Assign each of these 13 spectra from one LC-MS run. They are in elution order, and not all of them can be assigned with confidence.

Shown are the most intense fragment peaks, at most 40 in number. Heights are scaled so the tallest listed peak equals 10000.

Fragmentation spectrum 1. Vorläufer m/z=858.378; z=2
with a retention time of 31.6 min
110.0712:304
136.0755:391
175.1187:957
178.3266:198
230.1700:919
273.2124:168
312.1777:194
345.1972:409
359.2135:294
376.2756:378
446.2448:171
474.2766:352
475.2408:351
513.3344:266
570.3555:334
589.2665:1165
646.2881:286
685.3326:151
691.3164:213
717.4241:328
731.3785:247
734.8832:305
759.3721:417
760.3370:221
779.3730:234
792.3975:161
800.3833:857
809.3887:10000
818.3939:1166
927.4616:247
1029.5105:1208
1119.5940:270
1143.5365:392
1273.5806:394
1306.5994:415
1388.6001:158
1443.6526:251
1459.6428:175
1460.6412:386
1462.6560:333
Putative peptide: [+229.1629]-DEDGIVS[+79.9663]SEYHR (98%)
Neutral mass: 1714.741 Da
Annotated peaks:
  809.3887 precursor-H3PO4^2
  1029.5105 y9-H3PO4
  589.2665 b3
  175.1187 y1
  230.1700 intact tag
  759.3721 b5
  1306.5994 b10-H3PO4
  345.1972 b1
  1273.5806 y11-H3PO4
  1143.5365 b9-H3PO4
  136.0755 imm. Y
  475.2408 y3
  110.0712 imm. H
  646.2881 b4
  1443.6526 b11-H3PO4
  731.3785 a5
  927.4616 b7-H3PO4
  760.3370 y6-H3PO4
  691.3164 y5
  312.1777 y2
  446.2448 a2

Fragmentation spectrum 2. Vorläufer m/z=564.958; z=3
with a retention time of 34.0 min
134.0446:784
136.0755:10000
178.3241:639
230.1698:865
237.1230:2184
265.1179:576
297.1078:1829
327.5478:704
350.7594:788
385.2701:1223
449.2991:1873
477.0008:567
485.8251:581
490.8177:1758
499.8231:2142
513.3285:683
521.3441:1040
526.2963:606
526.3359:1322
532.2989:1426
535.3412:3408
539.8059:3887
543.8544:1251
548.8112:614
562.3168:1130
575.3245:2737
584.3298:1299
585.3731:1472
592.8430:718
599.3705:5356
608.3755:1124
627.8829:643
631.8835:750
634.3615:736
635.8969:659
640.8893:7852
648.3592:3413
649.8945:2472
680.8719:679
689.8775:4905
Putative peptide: [+229.1629]-K[+229.1629]IS[+79.9663]QTAQTYD (99%)
Neutral mass: 1691.852 Da
Annotated peaks:
  136.0755 imm. Y
  599.3705 b7-H3PO4^2
  689.8775 b8-H2O^2
  539.8059 b5-H2O^2
  648.3592 b7^2
  535.3412 b6-H3PO4^2
  575.3245 b6-H2O^2
  649.8945 b8-H3PO4^2
  237.1230 internal TY-CO
  499.8231 b5-H3PO4^2
  449.2991 b4-H3PO4^2
  297.1078 y2
  532.2989 precursor-H3PO4^3
  584.3298 b6^2
  385.2701 b3-H3PO4^2
  230.1698 intact tag
  350.7594 b2^2
  134.0446 y1
  548.8112 b5^2
  265.1179 internal TY

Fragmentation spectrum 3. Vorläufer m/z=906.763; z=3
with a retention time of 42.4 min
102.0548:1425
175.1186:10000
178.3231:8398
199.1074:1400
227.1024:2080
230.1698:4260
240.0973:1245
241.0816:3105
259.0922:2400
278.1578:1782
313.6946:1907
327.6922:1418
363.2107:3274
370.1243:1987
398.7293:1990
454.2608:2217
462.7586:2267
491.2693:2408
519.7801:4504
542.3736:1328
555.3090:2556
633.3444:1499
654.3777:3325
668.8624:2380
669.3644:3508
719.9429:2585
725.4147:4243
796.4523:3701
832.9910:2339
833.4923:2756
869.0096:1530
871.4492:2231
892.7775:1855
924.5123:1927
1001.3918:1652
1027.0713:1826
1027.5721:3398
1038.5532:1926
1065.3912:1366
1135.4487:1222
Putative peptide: [+229.1629]-SHTVAAQGGINAALGNM[+15.9949]EEDNW[+31.9898]R (75%); or another sequence or form (25%)
Neutral mass: 2717.267 Da
Annotated peaks:
  175.1186 y1
  519.7801 b9^2
  230.1698 intact tag
  725.4147 b5
  796.4523 b6
  669.3644 b12^2 isotope
  654.3777 b4
  363.2107 b5^2
  241.0816 internal EE-H2O
  555.3090 b3
  491.2693 b8^2
  259.0922 internal EE
  668.8624 b12^2
  462.7586 b7^2
  454.2608 b2
  398.7293 b6^2
  924.5123 b7
  1038.5532 b9
  278.1578 b3^2
  633.3444 b11^2
  102.0548 imm. E
  327.6922 b4^2

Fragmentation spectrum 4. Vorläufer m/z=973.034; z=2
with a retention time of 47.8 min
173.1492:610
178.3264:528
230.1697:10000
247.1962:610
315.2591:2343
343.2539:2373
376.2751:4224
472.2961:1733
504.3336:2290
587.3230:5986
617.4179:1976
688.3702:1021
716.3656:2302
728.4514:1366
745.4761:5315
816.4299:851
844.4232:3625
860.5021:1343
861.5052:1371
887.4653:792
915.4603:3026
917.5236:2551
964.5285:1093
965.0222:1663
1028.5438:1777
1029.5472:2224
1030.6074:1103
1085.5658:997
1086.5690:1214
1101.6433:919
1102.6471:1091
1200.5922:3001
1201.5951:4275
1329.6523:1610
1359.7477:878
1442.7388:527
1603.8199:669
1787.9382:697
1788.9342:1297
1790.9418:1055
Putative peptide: [+229.1629]-IEDEQALGS[+27.9949]QLQK[+229.1629] (90%)
Neutral mass: 1944.053 Da
Annotated peaks:
  230.1697 intact tag
  587.3230 b3
  745.4761 y4
  1201.5951 b9 isotope
  376.2751 y1
  844.4232 b5
  915.4603 b6
  1200.5922 b9
  917.5236 y6
  343.2539 b1
  315.2591 a1
  716.3656 b4
  504.3336 y2
  1029.5472 b7 isotope
  617.4179 y3
  1028.5438 b7
  472.2961 b2
  965.0222 precursor-NH3^2 isotope
  861.5052 y5 isotope
  728.4514 y4-NH3
  860.5021 y5
  1086.5690 b8 isotope
  1030.6074 y7
  964.5285 precursor-NH3^2
  1102.6471 y8 isotope
  688.3702 a4
  1085.5658 b8
  1101.6433 y8
  816.4299 a5
  887.4653 a6

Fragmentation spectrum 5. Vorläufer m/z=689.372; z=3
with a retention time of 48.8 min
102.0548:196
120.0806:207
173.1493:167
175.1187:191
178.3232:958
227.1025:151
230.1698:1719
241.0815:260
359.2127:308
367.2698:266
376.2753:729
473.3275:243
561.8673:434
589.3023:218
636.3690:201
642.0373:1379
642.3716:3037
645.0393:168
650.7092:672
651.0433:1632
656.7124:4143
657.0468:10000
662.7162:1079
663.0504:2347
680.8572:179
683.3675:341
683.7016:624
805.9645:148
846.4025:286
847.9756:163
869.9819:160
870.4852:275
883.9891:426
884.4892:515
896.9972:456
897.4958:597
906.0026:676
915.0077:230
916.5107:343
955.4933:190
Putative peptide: [+229.1629]-Q[+0.9840]T[+79.9663]ESTSFLEK[+229.1629]K[+229.1629] (25%); or another sequence or form (75%)
Neutral mass: 2065.094 Da
Annotated peaks:
  656.7124 precursor-H3PO4^3
  230.1698 intact tag
  376.2753 y1
  683.7016 precursor-NH3^3
  561.8673 y5^2
  683.3675 precursor-H2O^3
  359.2127 b1
  846.4025 b6-H3PO4
  367.2698 y2^2
  120.0806 imm. F
  102.0548 imm. E

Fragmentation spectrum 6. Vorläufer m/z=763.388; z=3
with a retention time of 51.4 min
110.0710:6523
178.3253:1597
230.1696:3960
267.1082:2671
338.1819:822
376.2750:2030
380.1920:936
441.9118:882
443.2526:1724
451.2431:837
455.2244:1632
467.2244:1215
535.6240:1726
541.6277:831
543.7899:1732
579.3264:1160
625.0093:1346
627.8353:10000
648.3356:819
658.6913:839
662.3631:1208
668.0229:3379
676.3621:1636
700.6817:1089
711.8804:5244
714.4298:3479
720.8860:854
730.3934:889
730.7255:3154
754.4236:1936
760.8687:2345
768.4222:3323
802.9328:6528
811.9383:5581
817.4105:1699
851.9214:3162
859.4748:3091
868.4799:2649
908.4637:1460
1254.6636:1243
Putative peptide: [+229.1629]-SVRPTDSNVS[+79.9663]PAISIHEIG (90%)
Neutral mass: 2287.142 Da
Annotated peaks:
  627.8353 b10-H3PO4^2
  110.0710 imm. H
  811.9383 b14-H3PO4^2
  711.8804 b12-H3PO4^2
  230.1696 intact tag
  768.4222 y7
  851.9214 b14-H2O^2
  730.7255 precursor-H3PO4^3
  267.1082 internal HE
  868.4799 b6-NH3
  760.8687 b12^2
  543.7899 b8^2
  443.2526 b6^2
  817.4105 b13^2
  676.3621 b11-H3PO4^2
  455.2244 y4
  908.4637 b15-H2O^2
  1254.6636 b10-H3PO4
  467.2244 internal SIHE
  380.1920 internal IHE
  338.1819 internal SIH

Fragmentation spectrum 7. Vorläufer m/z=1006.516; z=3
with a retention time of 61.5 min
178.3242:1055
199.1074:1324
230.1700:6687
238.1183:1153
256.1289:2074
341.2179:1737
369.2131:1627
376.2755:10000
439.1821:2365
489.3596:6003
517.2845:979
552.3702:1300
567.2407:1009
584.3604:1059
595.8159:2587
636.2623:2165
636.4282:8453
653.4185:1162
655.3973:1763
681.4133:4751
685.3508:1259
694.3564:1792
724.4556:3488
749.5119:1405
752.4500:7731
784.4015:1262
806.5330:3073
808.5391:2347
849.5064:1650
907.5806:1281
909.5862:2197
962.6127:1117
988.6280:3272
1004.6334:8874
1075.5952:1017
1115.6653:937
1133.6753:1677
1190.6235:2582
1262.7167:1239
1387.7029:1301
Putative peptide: [+229.1629]-AEVT[+79.9663]APSTSSSATSSPEGPLPARPPRR selected as M+2 (15%); or [+229.1629]-GGTLQRSTSFRQGPEES[+79.9663]GLGEGTK[+229.1629] (10%); or [+229.1629]-AEVTAPSTSSSATSS[+79.9663]PEGPLPARPPRR selected as M+2 (5%); or [+229.1629]-AEVTAPS[+79.9663]TSSSATSSPEGPLPARPPRR selected as M+2 (5%); or another sequence or form (65%)
Neutral mass: 3016.526 Da (M+2 peak)
Annotated peaks (first sequence):
  752.4500 y6
  681.4133 y5
  341.2179 y5^2
  849.5064 y7
  962.6127 y8

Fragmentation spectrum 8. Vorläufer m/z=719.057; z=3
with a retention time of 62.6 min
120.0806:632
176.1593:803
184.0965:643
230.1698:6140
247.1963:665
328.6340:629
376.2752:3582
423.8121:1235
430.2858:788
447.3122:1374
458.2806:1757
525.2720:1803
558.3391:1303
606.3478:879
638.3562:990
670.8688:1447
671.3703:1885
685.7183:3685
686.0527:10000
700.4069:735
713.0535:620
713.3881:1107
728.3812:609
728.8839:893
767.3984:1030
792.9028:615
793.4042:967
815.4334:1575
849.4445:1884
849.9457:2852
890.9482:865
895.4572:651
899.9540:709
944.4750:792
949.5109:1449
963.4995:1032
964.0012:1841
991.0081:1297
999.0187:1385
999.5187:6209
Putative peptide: [+229.1629]-K[+100.0160]LEDEC[+45.9877]SELK[+229.1629]K[+229.1629] (90%)
Neutral mass: 2154.149 Da
Annotated peaks:
  230.1698 intact tag
  376.2752 y1
  849.9457 y10^2 isotope
  671.3703 y7^2 isotope
  849.4445 y10^2
  458.2806 b1
  815.4334 b4
  670.8688 y7^2
  423.8121 y3^2
  713.3881 precursor-NH3^3
  793.4042 y9^2 isotope
  728.8839 y8^2 isotope
  606.3478 y6^2
  944.4750 b5
  430.2858 a1
  700.4069 b3
  713.0535 precursor-H2O^3
  792.9028 y9^2
  728.3812 y8^2

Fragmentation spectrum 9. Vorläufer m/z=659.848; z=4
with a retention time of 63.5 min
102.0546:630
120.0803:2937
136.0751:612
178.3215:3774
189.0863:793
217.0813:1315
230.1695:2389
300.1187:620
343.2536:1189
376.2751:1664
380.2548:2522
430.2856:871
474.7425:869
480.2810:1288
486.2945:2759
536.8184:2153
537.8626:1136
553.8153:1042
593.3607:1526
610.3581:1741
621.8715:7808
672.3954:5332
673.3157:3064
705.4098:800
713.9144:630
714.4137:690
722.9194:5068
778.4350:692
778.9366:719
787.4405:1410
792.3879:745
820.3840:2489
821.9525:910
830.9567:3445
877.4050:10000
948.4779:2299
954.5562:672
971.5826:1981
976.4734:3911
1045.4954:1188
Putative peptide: [+229.1629]-LSY[+79.9663]FGVSETTGLTPDQVK[+229.1629]R (99%)
Neutral mass: 2635.363 Da
Annotated peaks:
  877.4050 b5
  621.8715 y9^2
  672.3954 y10^2
  722.9194 y11^2
  976.4734 b6
  830.9567 y13^2
  673.3157 b3
  120.0803 imm. F
  486.2945 y6^2
  380.2548 y4^2
  820.3840 b4
  230.1695 intact tag
  948.4779 a6
  536.8184 y7^2
  971.5826 y6
  593.3607 y8^2
  787.4405 y12^2
  217.0813 internal SE
  343.2536 b1
  1045.4954 b7-H2O
  821.9525 y13-H2O^2
  430.2856 b2
  189.0863 internal SE-CO
  792.3879 a4
  778.9366 y12-H2O^2 isotope
  778.4350 y12-H2O^2
  714.4137 y11-H2O^2 isotope
  954.5562 y6-NH3
  102.0546 imm. E
  713.9144 y11-H2O^2
  136.0751 imm. Y

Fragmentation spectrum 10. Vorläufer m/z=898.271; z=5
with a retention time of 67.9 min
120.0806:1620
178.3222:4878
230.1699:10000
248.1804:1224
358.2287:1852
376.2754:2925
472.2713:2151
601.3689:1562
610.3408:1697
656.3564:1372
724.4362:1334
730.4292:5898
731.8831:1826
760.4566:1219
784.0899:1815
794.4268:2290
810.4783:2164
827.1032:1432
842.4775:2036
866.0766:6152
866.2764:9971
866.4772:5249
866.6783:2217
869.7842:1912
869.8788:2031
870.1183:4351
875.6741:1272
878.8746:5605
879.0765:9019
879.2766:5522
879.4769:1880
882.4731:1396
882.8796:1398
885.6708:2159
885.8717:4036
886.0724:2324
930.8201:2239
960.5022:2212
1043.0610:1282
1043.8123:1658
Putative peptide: [+229.1629]-QNPSPGARLS[+79.9663]QDK[+229.1629]QSLAEEQVTAFVNK[+229.1629]PSM[+15.9949]SK[+229.1629] selected as M+2 (50%); or [+229.1629]-QNPS[+79.9663]PGARLSQDK[+229.1629]QSLAEEQVTAFVNK[+229.1629]PSM[+15.9949]SK[+229.1629] selected as M+2 (20%); or [+229.1629]-QNPSPGARLSQDK[+229.1629]QS[+79.9663]LAEEQVTAFVNK[+229.1629]PSM[+15.9949]SK[+229.1629] selected as M+2 (5%); or another sequence or form (25%)
The site of the modification is ambiguous.
Neutral mass: 4486.319 Da (M+2 peak)
Annotated peaks (first sequence):
  230.1699 intact tag
  730.4292 y5-CH4SO
  376.2754 y1
  794.4268 y5
  810.4783 y11-CH4SO^2
  472.2713 b2
  842.4775 y11^2
  358.2287 b1
  731.8831 b12-H3PO4^2
  610.3408 y3
  120.0806 imm. F
  656.3564 b4

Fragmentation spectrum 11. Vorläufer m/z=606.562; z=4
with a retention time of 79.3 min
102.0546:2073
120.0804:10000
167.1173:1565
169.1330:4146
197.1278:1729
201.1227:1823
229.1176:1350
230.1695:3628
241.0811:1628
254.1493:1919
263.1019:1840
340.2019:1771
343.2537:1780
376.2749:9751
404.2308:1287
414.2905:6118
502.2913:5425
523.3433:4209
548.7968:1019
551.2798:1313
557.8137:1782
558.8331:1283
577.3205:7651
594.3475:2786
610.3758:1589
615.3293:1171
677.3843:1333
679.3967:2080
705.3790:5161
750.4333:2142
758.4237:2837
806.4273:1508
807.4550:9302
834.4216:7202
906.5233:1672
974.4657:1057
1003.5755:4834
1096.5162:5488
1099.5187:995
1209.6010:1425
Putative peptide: [+229.1629]-LAM[+15.9949]QEFMILPVGAS[+79.9663]SFK[+229.1629] (65%); or [+229.1629]-LAMQEFM[+15.9949]ILPVGAS[+79.9663]SFK[+229.1629] (30%)
The site of the modification is ambiguous.
Neutral mass: 2422.219 Da
Annotated peaks (first sequence):
  120.0804 imm. F
  376.2749 y1
  807.4550 y6-H3PO4
  414.2905 b2
  502.2913 y8-H3PO4^2
  1003.5755 y8-H3PO4
  523.3433 y2
  169.1330 internal PV-CO
  230.1695 intact tag
  750.4333 y5-H3PO4
  679.3967 y4-H3PO4
  102.0546 imm. E
  254.1493 internal PVG
  343.2537 b1
  340.2019 y4-H3PO4^2
  197.1278 internal PV
  906.5233 y7-H3PO4
  610.3758 y3
  551.2798 y8^2
  404.2308 y6-H3PO4^2
  558.8331 y9-H3PO4^2

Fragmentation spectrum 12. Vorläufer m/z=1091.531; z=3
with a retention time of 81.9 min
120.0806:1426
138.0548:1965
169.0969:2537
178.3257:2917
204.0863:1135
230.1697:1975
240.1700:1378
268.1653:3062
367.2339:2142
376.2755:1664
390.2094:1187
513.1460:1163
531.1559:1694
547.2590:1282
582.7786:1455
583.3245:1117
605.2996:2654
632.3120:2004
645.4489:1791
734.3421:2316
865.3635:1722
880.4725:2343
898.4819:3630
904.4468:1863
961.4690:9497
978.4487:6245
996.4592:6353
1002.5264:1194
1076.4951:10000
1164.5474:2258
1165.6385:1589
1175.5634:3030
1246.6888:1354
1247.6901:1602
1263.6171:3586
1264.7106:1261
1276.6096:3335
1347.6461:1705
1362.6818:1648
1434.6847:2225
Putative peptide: [+229.1629]-SPS[+79.9663]QSSLPAVVVETFSATVN[+0.9840]GAVEGSAGTGR (90%)
Neutral mass: 3271.571 Da
Annotated peaks:
  1076.4951 y12
  961.4690 y11
  996.4592 b7
  978.4487 b7-H2O
  898.4819 b7-H3PO4
  1263.6171 b10
  1276.6096 y14
  268.1653 internal PAV
  1175.5634 y13
  605.2996 y7
  169.0969 internal PA
  734.3421 y8
  1164.5474 b9
  1434.6847 y16
  367.2339 internal PAVV
  230.1697 intact tag
  904.4468 y10
  865.3635 b6-H2O
  1347.6461 y15
  1362.6818 b11
  1165.6385 b10-H3PO4
  120.0806 imm. F
  1264.7106 b11-H3PO4
  390.2094 y4

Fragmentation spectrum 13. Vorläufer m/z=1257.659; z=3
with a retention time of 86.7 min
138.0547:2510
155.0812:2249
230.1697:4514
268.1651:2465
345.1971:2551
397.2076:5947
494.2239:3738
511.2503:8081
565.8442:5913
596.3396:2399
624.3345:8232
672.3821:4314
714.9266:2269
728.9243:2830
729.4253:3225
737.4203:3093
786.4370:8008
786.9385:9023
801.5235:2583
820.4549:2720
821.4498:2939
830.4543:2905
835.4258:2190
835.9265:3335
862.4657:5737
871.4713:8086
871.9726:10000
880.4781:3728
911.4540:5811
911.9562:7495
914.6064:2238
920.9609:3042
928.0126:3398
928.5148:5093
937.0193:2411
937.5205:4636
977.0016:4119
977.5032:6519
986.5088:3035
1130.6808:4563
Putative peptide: [+229.1629]-DK[+229.1629]VLTDSGS[+79.9663]LDSTIPGIENIITVTTEQLTTA (70%); or [+229.1629]-DK[+229.1629]VLTDS[+79.9663]GSLDSTIPGIENIITVTTEQLTTA (20%)
The site of the modification is ambiguous.
Neutral mass: 3769.955 Da
Annotated peaks (first sequence):
  786.9385 b11-H3PO4^2 isotope
  624.3345 internal PGIENI
  511.2503 internal PGIEN
  786.4370 b11-H3PO4^2
  977.5032 b14-NH3^2
  397.2076 internal PGIE
  565.8442 b6^2
  937.5205 b14-H3PO4^2 isotope
  1130.6808 b6
  230.1697 intact tag
  672.3821 b9-H3PO4^2
  977.0016 b14-H2O^2
  880.4781 b13-H3PO4^2
  835.9265 b11^2 isotope
  729.4253 b10-H3PO4^2 isotope
  920.9609 b13-NH3^2
  728.9243 b10-H3PO4^2
  801.5235 b3
  345.1971 b1
  268.1651 internal IPG
  937.0193 b14-H3PO4^2
  914.6064 b4
  835.4258 b11^2

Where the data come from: organism=Mus musculus. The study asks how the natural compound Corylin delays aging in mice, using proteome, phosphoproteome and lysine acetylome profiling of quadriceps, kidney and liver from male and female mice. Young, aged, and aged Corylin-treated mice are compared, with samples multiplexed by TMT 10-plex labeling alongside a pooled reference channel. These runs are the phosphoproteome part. Sample details: strain: C57BL/6J; material: quadriceps muscle; extract: TiO2 phosphopeptide enrichment (acetyl-lysine flow-through); sex: female; mixed groups: young, aged, aged + Corylin, pooled reference. Digest: trypsin. The experiment used Orbitrap Fusion Lumos as its mass spectrometer.